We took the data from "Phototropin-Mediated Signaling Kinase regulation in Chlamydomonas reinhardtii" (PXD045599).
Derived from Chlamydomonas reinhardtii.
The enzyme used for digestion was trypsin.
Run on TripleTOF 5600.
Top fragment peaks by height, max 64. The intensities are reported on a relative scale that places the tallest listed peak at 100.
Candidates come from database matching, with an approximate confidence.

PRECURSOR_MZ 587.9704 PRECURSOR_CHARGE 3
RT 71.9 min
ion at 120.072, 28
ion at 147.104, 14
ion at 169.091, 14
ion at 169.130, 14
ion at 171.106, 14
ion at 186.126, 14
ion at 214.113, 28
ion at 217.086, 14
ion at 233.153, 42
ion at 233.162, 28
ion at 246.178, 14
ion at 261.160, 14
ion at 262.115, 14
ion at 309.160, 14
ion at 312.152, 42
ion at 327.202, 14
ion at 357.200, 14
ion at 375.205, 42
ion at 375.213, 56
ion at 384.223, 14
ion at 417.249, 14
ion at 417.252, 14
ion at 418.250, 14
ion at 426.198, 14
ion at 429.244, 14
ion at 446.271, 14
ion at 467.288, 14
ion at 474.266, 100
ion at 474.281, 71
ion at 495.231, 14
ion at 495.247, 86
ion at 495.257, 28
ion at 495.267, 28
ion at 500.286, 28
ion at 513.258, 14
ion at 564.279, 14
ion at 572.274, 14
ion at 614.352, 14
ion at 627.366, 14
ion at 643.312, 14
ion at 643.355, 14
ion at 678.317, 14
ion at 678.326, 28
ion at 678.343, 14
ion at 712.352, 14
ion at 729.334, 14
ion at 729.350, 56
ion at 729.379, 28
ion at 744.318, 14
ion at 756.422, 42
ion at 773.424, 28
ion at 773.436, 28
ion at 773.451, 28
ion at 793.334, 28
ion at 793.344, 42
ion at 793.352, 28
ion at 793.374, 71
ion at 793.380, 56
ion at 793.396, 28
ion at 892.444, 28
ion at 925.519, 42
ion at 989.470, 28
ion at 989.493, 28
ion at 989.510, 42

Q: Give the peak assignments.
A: y2 = 246.178, y4 = 417.249, y5 = 564.279, y6 = 678.326, y7 = 793.352, y9 = 989.470, y9²⁺ = 495.247, b2 = 261.160, b3 = 375.205, b4 = 474.266, b7 = 773.424, y5-CH4SO = 500.286, y7-CH4SO = 729.350, a2 = 233.162, int(NVL) = 327.202, int(NVLG) = 384.223, int(PVDN) = 426.198

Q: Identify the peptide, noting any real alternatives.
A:
* IFNVLGEPVDNM[Oxidation]GNVK, probability 99%

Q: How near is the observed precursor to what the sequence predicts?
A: The computed m/z is 587.9662; the error is therefore +7.2 ppm.